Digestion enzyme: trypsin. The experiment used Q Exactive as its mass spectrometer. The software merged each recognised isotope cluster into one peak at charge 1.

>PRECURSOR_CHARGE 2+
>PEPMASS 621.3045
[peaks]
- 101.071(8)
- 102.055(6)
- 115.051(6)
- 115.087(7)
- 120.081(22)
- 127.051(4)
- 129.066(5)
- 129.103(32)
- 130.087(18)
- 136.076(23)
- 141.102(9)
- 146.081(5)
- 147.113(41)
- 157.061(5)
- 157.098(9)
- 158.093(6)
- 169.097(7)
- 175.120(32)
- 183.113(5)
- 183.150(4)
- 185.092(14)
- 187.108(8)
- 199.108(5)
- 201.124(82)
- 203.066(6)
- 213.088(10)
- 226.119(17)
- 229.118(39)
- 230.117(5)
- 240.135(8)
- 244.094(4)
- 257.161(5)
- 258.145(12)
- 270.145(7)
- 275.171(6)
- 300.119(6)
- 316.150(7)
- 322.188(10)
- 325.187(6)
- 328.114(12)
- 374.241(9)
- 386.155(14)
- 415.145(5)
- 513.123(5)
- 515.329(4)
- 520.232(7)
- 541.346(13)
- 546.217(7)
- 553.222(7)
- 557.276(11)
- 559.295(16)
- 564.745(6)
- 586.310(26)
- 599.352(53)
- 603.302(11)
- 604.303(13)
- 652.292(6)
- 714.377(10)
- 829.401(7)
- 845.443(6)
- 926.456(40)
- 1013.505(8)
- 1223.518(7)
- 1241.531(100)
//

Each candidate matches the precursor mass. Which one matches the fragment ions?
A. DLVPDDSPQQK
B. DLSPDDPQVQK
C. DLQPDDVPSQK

(B)

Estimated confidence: 99%
Peak assignments: 147.113 = y_1, 275.171 = y_2, 374.241 = y_3, 599.352 = y_5, 714.377 = y_6, 829.401 = y_7, 926.456 = y_8, 1013.505 = y_9, 229.118 = b_2, 316.150 = b_3, 129.103 = y_1-H2O, 130.087 = y_1-NH3, 257.161 = y_2-H2O, 258.145 = y_2-NH3, 201.124 = a_2, 300.119 = SPD internal, 325.187 = PQV internal, 328.114 = PDD internal, 415.145 = SPDD internal, 553.222 = PDDPQ internal, 652.292 = PDDPQV internal, 101.071 = imm. Q